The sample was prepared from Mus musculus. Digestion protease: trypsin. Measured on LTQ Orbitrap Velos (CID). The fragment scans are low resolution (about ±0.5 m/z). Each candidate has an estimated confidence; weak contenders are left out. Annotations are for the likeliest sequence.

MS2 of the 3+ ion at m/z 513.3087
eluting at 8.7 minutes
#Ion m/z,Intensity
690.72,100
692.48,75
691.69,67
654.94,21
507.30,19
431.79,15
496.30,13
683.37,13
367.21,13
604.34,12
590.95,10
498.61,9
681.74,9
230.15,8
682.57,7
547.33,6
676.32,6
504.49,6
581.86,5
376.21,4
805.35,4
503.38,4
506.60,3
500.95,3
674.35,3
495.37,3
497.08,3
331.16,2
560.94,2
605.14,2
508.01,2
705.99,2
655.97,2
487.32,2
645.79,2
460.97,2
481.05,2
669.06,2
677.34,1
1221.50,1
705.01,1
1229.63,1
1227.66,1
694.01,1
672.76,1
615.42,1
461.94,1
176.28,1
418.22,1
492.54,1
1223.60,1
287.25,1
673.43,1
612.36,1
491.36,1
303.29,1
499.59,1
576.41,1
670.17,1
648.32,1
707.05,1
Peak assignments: p-18^3 = 507.30; y3^2 = 431.79; y4^2 = 496.30; y2^2 = 367.21; y6^2 = 604.34; b3 = 547.33; b4 = 676.32; b6^2 = 581.86; y1 = 376.21; b5 = 805.35; b1 = 331.16; y5^2 = 560.94; b4+i = 677.34
Ranked matches:
- (+229.16)-TSEEEK(+229.16)K(+229.16), probability 0.99
Modifications: a TMT 6/10/11-plex tag on the N-terminus, a TMT 6/10/11-plex tag on K6 and a TMT 6/10/11-plex tag on K7; Molecular formula: C58[13C]12H119N12[15N]3O22; Precursor error: +4.9 ppm; Matched intensity: 21%; Bond coverage: 6 of 6; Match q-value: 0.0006; Order not shown by the fragments: none